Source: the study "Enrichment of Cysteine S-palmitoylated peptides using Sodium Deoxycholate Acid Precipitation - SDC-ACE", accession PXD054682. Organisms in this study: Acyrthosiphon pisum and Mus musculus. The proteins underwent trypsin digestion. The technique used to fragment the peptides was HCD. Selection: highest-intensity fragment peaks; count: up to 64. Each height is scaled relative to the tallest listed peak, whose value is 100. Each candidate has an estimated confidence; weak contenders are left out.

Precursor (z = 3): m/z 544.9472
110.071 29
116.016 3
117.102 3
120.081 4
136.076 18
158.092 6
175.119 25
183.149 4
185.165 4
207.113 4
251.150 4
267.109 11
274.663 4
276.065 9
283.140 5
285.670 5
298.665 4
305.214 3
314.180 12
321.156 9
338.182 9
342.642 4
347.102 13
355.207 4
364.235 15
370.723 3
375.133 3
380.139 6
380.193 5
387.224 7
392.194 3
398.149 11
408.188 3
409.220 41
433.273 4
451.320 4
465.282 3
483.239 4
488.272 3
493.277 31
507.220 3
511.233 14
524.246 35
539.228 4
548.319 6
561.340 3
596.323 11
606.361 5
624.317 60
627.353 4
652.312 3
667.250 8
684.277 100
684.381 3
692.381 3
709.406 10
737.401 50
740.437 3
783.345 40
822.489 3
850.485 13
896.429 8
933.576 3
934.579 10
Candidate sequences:
- LLHEMILVC[+57.0215]DAYR, confident, 99%
PTMs: carbamidomethylation on C9 | Calculated mass: 1631.8164 Da | Error: +2.1 ppm | Bonds covered: 10 of 12 | Protein match: Coatomer subunit beta (Copb1, Q9JIF7) | Residues: 94-106 | Neutral mass: 1631.820 Da | Stretches of unproven order: L1-H3
Fragment annotation: 110.071 = imm. H; 136.076 = imm. Y; 158.092 = y1-NH3; 175.119 = y1; 251.150 = LH internal; 267.109 = HE internal; 276.065 = C[+57.0215]D internal; 321.156 = y2-NH3; 338.182 = y2; 342.642 = y5²⁺; 347.102 = C[+57.0215]DA internal; 364.235 = b3; 375.133 = VC[+57.0215]D internal; 380.139 = HEM-H2O internal; 380.193 = LHE internal; 392.194 = y3-NH3; 398.149 = HEM internal; 409.220 = y3; 465.282 = a4; 493.277 = b4; 507.220 = y4-NH3; 511.233 = LHEM internal; 524.246 = y4; 596.323 = a5; 624.317 = b5; 667.250 = y5-NH3; 684.277 = y5; 709.406 = a6; 737.401 = b6; 783.345 = y6; 822.489 = a7; 850.485 = b7; 896.429 = y7